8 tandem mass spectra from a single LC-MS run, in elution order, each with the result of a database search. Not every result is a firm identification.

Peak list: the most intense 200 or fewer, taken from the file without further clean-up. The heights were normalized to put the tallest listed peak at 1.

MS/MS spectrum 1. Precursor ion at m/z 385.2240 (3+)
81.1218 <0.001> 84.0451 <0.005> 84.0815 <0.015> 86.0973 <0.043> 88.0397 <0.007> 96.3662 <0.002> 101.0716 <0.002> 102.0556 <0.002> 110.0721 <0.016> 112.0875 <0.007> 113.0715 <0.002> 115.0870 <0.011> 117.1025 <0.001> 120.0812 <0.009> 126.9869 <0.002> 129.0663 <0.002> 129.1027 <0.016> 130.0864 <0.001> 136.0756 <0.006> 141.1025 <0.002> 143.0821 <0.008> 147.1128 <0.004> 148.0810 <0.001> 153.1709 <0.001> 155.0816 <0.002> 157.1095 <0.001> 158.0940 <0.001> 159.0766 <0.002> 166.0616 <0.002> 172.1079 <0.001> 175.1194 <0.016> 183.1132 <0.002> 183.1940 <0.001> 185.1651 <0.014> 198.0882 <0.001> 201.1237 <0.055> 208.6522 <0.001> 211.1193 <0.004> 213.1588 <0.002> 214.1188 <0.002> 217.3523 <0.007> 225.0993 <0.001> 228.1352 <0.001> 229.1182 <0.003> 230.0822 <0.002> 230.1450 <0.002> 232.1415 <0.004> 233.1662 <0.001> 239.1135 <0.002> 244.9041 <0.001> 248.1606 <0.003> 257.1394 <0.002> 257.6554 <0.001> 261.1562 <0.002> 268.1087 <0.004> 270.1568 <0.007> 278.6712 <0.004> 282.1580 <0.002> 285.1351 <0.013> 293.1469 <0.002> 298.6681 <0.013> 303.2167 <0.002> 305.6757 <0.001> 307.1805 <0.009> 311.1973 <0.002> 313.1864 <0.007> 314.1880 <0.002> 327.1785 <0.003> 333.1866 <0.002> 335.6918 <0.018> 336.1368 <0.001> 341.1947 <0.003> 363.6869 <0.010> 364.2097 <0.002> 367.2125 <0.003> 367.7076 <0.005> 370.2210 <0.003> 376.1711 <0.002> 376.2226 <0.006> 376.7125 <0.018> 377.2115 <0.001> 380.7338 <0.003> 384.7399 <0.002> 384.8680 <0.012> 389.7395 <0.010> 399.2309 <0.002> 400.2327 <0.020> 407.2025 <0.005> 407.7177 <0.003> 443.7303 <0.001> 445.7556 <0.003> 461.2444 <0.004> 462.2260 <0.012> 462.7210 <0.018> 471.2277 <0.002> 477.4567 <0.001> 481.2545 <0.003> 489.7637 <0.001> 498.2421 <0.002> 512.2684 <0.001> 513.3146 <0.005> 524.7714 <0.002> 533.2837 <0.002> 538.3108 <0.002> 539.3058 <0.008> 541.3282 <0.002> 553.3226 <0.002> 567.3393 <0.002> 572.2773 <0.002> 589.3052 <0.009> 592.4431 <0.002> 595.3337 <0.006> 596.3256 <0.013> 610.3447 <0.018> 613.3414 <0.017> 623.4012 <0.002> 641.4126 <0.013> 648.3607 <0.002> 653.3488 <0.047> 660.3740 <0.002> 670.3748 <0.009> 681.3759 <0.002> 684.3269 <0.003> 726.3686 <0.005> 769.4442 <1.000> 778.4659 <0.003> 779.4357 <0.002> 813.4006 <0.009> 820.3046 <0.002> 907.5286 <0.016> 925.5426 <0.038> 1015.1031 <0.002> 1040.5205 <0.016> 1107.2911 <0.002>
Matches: no peptide assigned

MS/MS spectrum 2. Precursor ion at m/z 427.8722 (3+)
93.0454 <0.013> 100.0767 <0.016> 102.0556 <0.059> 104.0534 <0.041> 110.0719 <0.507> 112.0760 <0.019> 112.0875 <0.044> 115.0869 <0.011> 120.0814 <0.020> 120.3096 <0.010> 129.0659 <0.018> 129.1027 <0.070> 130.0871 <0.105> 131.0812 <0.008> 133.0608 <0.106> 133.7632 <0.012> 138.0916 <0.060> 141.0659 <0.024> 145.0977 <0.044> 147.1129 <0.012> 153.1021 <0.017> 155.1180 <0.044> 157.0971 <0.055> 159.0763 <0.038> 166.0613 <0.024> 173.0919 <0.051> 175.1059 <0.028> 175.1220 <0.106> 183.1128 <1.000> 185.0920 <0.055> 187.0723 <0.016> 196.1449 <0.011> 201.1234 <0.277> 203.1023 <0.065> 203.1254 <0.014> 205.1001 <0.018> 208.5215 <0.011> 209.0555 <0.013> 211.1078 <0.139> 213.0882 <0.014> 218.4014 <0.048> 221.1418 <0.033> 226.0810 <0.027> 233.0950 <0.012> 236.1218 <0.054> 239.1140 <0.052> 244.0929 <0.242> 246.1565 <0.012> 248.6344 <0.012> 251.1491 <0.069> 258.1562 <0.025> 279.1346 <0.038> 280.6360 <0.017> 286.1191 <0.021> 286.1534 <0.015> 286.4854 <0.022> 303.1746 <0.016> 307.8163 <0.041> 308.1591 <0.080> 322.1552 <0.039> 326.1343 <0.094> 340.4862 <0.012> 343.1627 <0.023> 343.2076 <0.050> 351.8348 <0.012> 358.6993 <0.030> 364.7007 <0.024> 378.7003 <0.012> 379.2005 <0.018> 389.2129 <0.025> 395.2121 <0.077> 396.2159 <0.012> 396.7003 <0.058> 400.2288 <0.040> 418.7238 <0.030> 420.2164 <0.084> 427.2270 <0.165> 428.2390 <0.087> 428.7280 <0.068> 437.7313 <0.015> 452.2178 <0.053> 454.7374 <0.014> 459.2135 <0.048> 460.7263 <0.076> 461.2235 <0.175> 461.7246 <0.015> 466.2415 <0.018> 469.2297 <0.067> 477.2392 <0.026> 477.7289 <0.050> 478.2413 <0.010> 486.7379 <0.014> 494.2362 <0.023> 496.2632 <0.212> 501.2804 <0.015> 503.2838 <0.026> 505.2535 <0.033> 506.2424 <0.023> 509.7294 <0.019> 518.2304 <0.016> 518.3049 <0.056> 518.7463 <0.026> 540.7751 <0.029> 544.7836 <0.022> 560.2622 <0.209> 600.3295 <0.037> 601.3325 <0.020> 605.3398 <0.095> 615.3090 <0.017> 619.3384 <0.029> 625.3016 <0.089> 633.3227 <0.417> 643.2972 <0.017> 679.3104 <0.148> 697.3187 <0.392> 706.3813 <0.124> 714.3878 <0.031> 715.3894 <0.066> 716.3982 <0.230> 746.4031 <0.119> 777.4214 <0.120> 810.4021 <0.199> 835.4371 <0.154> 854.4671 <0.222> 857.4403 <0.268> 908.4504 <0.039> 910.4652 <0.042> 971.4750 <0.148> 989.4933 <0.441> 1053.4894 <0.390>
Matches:
  EVDQIHTHM[Oxidation]R: 0.99
Bond coverage: 7 of 9; Source protein: Transformation/transcription domain-associated protein (TRRAP, Q9Y4A5); Taxon: Homo sapiens
Ion assignments: 102.0556 [a1], 104.0534 [immonium M], 110.0719 [immonium H], 112.0875 [immonium R-NH3], 175.1220 [y1], 201.1234 [a2], 211.1078 [b2-H2O], 248.6344 [y4-CH4SO^2], 258.1562 [y2-CH4SO], 280.6360 [y4^2], 322.1552 [y2], 326.1343 [b3-H2O], 343.1627 [int(VDQ)], 351.8348 [y8^3], 396.7003 [y6-H2O^2], 459.2135 [y3], 460.7263 [y7-H2O^2], 461.2235 [y7-NH3^2], 461.7246 [y7-NH3^2 13C], 494.2362 [int(DQIH)], 496.2632 [y4-CH4SO], 560.2622 [y4], 633.3227 [y5-CH4SO], 679.3104 [y5-H2O], 697.3187 [y5], 746.4031 [y6-CH4SO], 810.4021 [y6], 989.4933 [y8-CH4SO], 1053.4894 [y8]

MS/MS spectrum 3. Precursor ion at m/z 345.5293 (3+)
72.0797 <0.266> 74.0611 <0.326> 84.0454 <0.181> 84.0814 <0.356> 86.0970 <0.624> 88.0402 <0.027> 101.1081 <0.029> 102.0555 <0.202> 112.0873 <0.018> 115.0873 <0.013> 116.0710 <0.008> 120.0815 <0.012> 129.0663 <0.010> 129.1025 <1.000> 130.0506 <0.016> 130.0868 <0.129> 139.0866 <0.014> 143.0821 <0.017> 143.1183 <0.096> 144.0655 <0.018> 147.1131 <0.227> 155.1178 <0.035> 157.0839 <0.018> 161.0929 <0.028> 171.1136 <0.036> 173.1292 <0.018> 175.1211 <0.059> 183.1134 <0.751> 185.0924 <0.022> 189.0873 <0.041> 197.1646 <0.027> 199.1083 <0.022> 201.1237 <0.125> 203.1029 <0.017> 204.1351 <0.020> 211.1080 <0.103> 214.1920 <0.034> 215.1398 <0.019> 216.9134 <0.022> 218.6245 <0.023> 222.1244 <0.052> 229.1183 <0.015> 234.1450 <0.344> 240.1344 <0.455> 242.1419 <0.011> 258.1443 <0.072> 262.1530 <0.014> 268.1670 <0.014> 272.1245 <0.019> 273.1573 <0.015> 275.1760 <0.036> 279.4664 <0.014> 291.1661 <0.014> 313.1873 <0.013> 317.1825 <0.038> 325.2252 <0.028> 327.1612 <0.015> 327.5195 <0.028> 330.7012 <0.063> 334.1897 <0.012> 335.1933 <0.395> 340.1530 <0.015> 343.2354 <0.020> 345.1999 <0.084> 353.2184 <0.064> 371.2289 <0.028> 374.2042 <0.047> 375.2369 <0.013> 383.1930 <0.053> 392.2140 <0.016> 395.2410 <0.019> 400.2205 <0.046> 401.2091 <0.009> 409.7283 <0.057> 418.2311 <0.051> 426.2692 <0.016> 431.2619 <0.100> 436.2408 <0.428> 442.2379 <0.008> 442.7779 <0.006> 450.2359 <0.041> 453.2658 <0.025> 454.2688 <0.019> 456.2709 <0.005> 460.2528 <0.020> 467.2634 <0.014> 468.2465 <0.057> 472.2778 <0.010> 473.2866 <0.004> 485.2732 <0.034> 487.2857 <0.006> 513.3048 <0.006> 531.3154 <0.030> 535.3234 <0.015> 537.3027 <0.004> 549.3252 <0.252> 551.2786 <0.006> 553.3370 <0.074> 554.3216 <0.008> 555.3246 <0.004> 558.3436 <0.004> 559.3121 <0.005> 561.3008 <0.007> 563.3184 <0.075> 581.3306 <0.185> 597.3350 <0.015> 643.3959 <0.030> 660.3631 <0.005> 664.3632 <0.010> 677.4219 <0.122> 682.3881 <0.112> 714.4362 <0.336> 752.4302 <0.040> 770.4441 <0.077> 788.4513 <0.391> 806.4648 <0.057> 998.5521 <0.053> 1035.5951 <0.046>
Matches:
  EVEKITTSK: 0.99
Bond coverage: 8 of 8; Source protein: ATP-citrate synthase (ACLY, P53396); Taxon: Homo sapiens
Ion assignments: 72.0797 [immonium V], 74.0611 [y1^2], 84.0454 [immonium E-H2O], 84.0814 [immonium K-NH3], 86.0970 [immonium L/I], 101.1081 [immonium K], 102.0555 [a1], 129.1025 [y1-H2O], 130.0868 [y1-NH3], 147.1131 [y1], 161.0929 [int(TS-CO)], 185.0924 [int(TT-H2O)], 189.0873 [int(TS)], 201.1237 [a2], 203.1029 [int(TT)], 211.1080 [b2-H2O], 215.1398 [int(IT)], 218.6245 [y4^2], 229.1183 [b2], 234.1450 [y2], 240.1344 [int(EK-H2O)], 258.1443 [int(EK)], 291.1661 [b5-H2O^2], 317.1825 [y3-H2O], 325.2252 [int(KIT-H2O)], 330.7012 [y6-NH3^2], 335.1933 [y3], 340.1530 [b3-H2O], 343.2354 [int(KIT)], 353.2184 [int(EKI-H2O)], 371.2289 [int(EKI)], 392.2140 [b7-H2O^2], 418.2311 [y4-H2O], 436.2408 [y4], 453.2658 [y8^2], 468.2465 [b4-H2O], 472.2778 [int(EKIT)], 531.3154 [y5-H2O], 549.3252 [y5], 581.3306 [b5-H2O], 677.4219 [y6], 788.4513 [y7-H2O], 806.4648 [y7]

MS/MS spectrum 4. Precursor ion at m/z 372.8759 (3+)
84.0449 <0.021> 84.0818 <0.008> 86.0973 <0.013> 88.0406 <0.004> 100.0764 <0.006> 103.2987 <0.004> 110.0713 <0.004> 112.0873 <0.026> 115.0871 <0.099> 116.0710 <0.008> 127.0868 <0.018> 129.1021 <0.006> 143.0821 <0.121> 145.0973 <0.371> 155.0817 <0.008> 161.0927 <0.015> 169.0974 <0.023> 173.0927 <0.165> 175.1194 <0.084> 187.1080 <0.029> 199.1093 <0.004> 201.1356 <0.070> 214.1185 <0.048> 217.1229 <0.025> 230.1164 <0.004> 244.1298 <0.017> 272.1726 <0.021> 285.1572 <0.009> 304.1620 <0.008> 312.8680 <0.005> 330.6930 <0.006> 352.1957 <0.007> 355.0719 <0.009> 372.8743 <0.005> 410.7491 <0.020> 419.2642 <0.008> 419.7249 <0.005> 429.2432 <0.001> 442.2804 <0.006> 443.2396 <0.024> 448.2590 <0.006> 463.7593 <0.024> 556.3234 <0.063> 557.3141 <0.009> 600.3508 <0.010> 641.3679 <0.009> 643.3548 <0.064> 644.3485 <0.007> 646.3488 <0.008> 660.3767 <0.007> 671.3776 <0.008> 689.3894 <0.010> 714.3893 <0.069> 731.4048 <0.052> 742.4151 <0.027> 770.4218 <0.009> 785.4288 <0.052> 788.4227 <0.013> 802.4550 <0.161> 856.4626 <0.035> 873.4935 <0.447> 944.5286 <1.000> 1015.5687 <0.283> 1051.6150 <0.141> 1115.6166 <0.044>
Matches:
  TAAAAASIRER: 0.99
Bond coverage: 7 of 10; Source protein: Sec1 family domain-containing protein 1 (SCFD1, Q8WVM8); Taxon: Homo sapiens
Ion assignments: 84.0449 [immonium E-H2O], 86.0973 [immonium L/I], 112.0873 [immonium R-NH3], 115.0871 [int(AA-CO)], 143.0821 [int(AA)], 145.0973 [a2], 155.0817 [b2-H2O], 173.0927 [b2], 175.1194 [y1], 214.1185 [int(AAA)], 230.1164 [int(AAS)], 244.1298 [b3], 285.1572 [int(AAAA)], 304.1620 [y2], 330.6930 [y5^2], 372.8743 [prec^3], 443.2396 [y3-NH3], 463.7593 [y9-H2O^2], 556.3234 [y4-NH3], 643.3548 [y5-NH3], 660.3767 [y5], 714.3893 [y6-NH3], 785.4288 [y7-NH3], 802.4550 [y7], 856.4626 [y8-NH3], 873.4935 [y8], 944.5286 [y9], 1015.5687 [y10]

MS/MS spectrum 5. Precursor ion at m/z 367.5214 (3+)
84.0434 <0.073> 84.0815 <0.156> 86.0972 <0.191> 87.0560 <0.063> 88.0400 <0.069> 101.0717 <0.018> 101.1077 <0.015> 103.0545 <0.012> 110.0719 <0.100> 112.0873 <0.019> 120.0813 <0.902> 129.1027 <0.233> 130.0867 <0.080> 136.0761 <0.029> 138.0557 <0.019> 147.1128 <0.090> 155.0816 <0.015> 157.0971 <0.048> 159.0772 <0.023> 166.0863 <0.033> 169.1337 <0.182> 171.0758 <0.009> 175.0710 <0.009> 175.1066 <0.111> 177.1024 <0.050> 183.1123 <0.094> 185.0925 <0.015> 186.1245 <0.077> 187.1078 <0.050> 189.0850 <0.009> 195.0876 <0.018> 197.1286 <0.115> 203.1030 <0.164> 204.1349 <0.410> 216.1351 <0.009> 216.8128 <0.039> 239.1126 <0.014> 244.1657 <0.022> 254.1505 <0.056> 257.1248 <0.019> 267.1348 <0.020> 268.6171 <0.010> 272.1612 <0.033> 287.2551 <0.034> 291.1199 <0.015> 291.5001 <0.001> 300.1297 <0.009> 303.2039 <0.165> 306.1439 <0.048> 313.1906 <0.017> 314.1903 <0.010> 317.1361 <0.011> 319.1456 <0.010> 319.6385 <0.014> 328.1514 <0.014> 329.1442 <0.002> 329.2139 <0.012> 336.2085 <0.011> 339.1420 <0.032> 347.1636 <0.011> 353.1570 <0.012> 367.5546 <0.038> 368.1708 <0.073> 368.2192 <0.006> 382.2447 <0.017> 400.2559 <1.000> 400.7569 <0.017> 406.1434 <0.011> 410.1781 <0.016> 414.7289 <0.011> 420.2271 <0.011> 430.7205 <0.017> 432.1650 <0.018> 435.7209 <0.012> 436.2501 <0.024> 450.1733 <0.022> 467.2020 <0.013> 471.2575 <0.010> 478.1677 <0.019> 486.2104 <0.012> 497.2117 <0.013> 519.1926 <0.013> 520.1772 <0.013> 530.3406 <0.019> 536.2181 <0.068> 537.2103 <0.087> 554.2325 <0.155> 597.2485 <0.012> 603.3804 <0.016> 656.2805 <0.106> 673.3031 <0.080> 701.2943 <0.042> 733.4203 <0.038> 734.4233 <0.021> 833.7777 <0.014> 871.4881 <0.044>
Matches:
  NTHGSGFPVGK: 0.99
Bond coverage: 8 of 10; Source protein: Protein Jumonji (JARID2, Q92833); Taxon: Homo sapiens
Ion assignments: 84.0815 [immonium K-NH3], 87.0560 [a1], 101.1077 [immonium K], 110.0719 [immonium H], 120.0813 [immonium F], 129.1027 [y1-H2O], 130.0867 [y1-NH3], 147.1128 [y1], 157.0971 [int(VG)], 169.1337 [int(PV-CO)], 186.1245 [y2-H2O], 187.1078 [y2-NH3], 195.0876 [int(HG)], 197.1286 [int(PV)], 204.1349 [y2], 239.1126 [int(TH)], 254.1505 [int(PVG)], 268.6171 [b6-H2O^2], 303.2039 [y3], 339.1420 [int(HGSG)], 353.1570 [b3], 382.2447 [y4-H2O], 400.2559 [y4], 410.1781 [b4], 497.2117 [b5], 536.2181 [b6-H2O], 537.2103 [b6-NH3], 554.2325 [b6], 673.3031 [a7], 701.2943 [b7]

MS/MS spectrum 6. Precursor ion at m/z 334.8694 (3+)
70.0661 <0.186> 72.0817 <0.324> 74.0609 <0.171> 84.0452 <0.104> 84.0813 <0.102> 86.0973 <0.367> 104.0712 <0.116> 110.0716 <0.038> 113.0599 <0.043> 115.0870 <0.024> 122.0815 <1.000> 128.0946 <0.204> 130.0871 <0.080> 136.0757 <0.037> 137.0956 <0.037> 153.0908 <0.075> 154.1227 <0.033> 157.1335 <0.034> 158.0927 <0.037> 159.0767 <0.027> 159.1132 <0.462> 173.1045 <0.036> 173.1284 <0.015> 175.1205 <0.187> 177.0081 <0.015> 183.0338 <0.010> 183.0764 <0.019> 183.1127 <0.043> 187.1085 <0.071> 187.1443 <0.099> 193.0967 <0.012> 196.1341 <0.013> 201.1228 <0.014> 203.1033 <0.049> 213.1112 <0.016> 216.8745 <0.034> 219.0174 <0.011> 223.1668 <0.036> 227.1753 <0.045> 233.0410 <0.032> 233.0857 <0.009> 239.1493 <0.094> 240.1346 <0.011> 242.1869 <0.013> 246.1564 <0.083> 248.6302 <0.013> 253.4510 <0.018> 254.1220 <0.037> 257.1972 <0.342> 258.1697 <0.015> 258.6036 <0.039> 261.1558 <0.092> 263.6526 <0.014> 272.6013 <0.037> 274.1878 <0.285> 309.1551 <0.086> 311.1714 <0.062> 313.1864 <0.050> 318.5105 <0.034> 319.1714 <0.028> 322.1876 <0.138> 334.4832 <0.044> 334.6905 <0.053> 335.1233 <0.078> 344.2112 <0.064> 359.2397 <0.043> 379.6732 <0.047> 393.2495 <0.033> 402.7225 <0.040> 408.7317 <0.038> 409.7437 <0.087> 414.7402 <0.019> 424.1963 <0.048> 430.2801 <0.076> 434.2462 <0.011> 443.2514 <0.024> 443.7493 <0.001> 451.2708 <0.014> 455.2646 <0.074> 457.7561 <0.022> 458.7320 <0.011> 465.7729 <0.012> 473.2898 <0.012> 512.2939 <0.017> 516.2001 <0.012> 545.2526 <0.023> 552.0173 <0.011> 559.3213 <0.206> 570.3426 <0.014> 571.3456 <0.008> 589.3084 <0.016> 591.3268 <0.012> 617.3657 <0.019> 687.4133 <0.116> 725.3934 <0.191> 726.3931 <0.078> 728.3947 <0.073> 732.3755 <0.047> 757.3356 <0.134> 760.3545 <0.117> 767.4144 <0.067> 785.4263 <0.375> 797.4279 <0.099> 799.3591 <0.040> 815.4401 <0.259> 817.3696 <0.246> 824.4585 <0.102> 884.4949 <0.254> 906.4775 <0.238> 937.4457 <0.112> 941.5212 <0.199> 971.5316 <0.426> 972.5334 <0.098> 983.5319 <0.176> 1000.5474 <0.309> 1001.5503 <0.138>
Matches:
  TTIKEALAR: 0.90
Bond coverage: 8 of 8; Source protein: Dynein axonemal light chain 1 (DNAL1, Q4LDG9); Taxon: Homo sapiens
Ion assignments: 74.0609 [a1], 84.0452 [immonium E-H2O], 84.0813 [immonium K-NH3], 86.0973 [immonium L/I], 158.0927 [y1-NH3], 175.1205 [y1], 203.1033 [b2], 246.1564 [y2], 344.2112 [y6^2], 359.2397 [y3], 414.7402 [b8^2], 430.2801 [y4], 451.2708 [y8^2], 559.3213 [y5], 687.4133 [y6]

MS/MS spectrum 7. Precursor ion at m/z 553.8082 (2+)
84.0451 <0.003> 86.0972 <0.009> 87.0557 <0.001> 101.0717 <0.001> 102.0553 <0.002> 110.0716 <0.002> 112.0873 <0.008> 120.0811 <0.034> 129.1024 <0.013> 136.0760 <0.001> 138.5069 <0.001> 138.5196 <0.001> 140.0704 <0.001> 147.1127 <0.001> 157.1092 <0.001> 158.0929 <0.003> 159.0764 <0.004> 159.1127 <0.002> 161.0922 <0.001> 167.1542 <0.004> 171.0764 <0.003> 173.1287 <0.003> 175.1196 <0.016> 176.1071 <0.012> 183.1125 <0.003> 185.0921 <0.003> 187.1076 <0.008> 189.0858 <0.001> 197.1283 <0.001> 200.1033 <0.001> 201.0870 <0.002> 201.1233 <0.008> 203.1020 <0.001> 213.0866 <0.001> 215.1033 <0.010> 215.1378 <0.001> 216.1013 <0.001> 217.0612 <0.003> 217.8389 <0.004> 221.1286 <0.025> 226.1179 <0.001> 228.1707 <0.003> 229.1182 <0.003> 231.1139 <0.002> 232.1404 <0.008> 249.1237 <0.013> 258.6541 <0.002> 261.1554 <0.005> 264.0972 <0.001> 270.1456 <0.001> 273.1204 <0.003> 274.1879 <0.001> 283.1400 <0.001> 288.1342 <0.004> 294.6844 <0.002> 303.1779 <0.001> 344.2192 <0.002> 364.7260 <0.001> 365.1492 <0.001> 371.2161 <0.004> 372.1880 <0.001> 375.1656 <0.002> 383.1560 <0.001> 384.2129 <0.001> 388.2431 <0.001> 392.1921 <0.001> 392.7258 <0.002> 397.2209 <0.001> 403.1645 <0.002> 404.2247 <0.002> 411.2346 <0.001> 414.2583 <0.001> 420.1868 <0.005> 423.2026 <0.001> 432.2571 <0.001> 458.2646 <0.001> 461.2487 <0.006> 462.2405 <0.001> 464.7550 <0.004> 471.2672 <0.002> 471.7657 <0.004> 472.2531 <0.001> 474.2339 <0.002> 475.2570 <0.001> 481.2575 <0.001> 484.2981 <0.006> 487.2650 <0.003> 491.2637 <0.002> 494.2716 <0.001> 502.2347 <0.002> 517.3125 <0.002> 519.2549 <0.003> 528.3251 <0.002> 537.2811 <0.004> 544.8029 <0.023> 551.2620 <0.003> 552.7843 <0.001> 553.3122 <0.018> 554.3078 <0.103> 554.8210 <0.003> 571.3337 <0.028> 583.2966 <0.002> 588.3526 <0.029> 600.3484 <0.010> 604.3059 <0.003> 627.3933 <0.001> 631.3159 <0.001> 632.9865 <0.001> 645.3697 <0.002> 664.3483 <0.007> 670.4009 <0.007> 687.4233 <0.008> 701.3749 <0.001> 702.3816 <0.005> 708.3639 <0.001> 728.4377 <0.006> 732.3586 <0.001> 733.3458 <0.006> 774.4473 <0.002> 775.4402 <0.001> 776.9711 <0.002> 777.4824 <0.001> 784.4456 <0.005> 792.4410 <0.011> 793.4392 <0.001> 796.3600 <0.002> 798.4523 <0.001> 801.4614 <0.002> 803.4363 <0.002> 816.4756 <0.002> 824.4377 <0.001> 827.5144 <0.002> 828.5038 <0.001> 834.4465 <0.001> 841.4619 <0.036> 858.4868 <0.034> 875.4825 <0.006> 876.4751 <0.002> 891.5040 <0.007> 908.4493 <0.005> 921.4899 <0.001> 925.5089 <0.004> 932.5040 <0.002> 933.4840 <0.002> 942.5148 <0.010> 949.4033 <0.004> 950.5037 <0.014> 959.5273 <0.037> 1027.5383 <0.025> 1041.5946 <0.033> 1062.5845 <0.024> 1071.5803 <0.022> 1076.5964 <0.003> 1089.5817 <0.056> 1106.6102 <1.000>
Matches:
  FTGNVSIRGR: 0.90
Bond coverage: 8 of 9; Source protein: Small ribosomal subunit protein uS17 (RPS11, P62280); Taxon: Homo sapiens
Ion assignments: 86.0972 [immonium L/I], 87.0557 [immonium N], 112.0873 [immonium R-NH3], 120.0811 [immonium F], 157.1092 [y1-H2O], 158.0929 [y1-NH3], 175.1196 [y1], 221.1286 [a2], 231.1139 [b2-H2O], 232.1404 [y2], 249.1237 [b2], 288.1342 [b3-H2O], 294.6844 [y5^2], 344.2192 [y6^2], 371.2161 [y3-NH3], 388.2431 [y3], 392.1921 [a4], 392.7258 [y7-NH3^2], 403.1645 [b4-NH3], 420.1868 [b4], 471.2672 [y9-H2O^2], 471.7657 [y9-NH3^2], 484.2981 [y4-NH3], 502.2347 [b5-NH3], 519.2549 [b5], 544.8029 [prec-H2O^2], 571.3337 [y5-NH3], 588.3526 [y5], 670.4009 [y6-NH3], 687.4233 [y6], 784.4456 [y7-NH3], 801.4614 [y7], 841.4619 [y8-NH3], 858.4868 [y8], 875.4825 [b8], 932.5040 [b9], 942.5148 [y9-NH3], 959.5273 [y9]

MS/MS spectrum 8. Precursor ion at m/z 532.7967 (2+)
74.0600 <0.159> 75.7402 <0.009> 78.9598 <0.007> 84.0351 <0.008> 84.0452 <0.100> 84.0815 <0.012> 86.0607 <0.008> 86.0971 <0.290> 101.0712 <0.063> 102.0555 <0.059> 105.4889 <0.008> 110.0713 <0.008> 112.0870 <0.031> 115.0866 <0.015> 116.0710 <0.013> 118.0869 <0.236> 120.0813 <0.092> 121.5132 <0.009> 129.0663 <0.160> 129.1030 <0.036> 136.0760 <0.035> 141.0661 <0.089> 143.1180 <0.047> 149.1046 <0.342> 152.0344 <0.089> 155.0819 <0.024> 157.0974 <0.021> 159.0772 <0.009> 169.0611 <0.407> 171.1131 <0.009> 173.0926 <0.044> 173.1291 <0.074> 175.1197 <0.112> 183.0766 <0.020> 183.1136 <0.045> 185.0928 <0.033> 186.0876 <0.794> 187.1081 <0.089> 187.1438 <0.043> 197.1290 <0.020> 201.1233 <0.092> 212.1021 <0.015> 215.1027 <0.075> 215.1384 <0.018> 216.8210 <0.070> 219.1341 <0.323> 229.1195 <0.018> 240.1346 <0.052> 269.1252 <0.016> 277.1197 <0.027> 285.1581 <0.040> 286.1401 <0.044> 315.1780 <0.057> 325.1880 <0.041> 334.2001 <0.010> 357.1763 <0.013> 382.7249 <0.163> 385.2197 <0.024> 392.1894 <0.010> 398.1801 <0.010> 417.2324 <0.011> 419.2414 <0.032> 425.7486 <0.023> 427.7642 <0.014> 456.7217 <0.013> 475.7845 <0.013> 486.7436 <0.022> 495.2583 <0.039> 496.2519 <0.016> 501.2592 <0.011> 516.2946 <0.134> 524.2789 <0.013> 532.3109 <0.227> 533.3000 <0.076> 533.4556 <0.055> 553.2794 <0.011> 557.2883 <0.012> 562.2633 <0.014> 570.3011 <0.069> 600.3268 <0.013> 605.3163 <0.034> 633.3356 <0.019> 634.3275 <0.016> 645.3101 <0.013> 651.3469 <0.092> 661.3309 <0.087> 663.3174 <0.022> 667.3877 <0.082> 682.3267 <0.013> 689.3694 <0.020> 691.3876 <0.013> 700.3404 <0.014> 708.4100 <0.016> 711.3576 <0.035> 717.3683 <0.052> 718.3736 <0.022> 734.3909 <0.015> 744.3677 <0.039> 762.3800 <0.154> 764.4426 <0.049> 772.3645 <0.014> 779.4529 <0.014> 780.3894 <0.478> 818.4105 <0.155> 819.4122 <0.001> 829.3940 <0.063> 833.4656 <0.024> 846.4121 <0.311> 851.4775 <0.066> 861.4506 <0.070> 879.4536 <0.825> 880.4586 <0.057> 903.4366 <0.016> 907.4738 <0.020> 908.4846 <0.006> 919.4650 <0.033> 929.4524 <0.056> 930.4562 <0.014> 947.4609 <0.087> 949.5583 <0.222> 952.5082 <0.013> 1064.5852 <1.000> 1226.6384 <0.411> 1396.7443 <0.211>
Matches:
  DVAAYITRR: 0.90
Bond coverage: 5 of 8; Source protein: Alanine aminotransferase 2 (GPT2, Q8TD30); Taxon: Homo sapiens
Ion assignments: 74.0600 [immonium T], 86.0971 [immonium L/I], 112.0870 [immonium R-NH3], 136.0760 [immonium Y], 175.1197 [y1], 187.1081 [a2], 215.1027 [b2], 286.1401 [b3], 357.1763 [b4], 417.2324 [y7-NH3^2], 425.7486 [y7^2], 524.2789 [prec-NH3^2], 691.3876 [y5-NH3], 708.4100 [y5], 779.4529 [y6], 833.4656 [y7-NH3], 949.5583 [y8], 1064.5852 [prec]
Further peaks fit a co-eluting peptide: GQVERFETV (2+), giving 118.0869 [y1], 186.0876 [b2], 219.1341 [y2], 285.1581 [b3], 570.3011 [b5], 651.3469 [y5], 717.3683 [b6], 780.3894 [y6], 846.4121 [b7], 879.4536 [y7], 947.4609 [b8]

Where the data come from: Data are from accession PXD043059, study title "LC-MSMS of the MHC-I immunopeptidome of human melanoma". Sample from Homo sapiens. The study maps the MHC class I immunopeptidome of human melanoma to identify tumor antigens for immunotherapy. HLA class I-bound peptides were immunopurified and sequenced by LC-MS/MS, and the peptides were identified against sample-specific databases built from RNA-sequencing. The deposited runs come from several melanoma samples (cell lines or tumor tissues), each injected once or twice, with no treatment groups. Experimental condition: extract: MHC class I immunoprecipitated peptides. The workflow contained no protease digestion step. Instrument of acquisition: orbitrap.